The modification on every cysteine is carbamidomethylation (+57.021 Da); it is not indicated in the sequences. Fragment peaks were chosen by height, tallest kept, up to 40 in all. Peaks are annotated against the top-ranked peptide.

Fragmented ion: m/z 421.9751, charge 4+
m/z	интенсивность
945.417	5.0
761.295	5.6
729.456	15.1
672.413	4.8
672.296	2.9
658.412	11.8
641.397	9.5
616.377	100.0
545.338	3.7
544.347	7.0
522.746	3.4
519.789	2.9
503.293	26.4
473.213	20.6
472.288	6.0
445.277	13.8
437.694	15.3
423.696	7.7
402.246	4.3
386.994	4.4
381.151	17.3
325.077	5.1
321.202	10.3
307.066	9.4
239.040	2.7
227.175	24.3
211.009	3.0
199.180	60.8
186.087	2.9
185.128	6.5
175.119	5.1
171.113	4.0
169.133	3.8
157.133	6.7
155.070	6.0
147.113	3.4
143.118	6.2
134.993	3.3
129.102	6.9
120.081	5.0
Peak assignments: 129.102 y1-H2O, 147.113 y1, 321.202 y6²⁺, 381.151 b6²⁺, 437.694 b7²⁺, 445.277 y4, 473.213 b8²⁺, 522.746 b9²⁺, 544.347 y5, 641.397 y6, 761.295 b6, 945.417 b8
Best match: NHDHQEIAVPVANLK (99%)
Modifications: none | Molecular formula: C73H117N23O23 | Monoisotopic mass: 1683.8693 Da | Backbone bonds with an ion: 7 of 14 | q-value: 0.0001 | From protein: Nucleoplasmin-3 (NPM3, O75607) | Residues: 88-102 | Measured neutral mass: 1683.871 Da

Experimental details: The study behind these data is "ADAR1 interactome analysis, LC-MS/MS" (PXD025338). This sample is of Homo sapiens origin. Experimental condition: strain: HEK-293T; material: cells. Protein cleavage by trypsin. Spectra from Q Exactive, fragmentation method HCD.